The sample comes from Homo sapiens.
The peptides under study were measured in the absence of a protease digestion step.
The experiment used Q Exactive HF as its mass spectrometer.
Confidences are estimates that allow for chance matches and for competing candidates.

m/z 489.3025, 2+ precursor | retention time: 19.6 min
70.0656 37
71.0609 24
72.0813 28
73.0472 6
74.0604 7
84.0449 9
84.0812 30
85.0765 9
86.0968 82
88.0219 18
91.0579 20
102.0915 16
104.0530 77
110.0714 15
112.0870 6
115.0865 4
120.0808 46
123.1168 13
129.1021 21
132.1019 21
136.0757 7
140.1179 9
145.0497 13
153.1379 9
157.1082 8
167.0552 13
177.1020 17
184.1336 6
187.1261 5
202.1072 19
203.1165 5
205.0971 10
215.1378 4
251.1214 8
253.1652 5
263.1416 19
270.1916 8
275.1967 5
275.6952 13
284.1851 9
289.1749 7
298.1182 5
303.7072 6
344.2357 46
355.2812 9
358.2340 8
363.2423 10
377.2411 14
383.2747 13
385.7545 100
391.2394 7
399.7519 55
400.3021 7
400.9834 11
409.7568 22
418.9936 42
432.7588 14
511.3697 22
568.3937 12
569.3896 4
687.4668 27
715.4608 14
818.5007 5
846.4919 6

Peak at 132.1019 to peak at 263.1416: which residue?
That is a gap of 131.0397, so it matches methionine (M) (residue mass 131.0405).

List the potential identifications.
RIIKGFMI, probability 99%

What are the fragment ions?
{"Imm-K-17": 84.0812, "Imm-L/I": 86.0968, "Imm-M": 104.0530, "Imm-R-17": 112.0870, "Imm-F": 120.0808, "y1": 132.1019, "b2-17": 253.1652, "y2": 263.1416, "b2": 270.1916, "b5-18^2+": 275.6952, "a3": 355.2812, "b6^2+": 358.2340, "b3": 383.2747, "b4": 511.3697, "b5": 568.3937, "a6": 687.4668, "b6": 715.4608, "a7": 818.5007, "b7": 846.4919}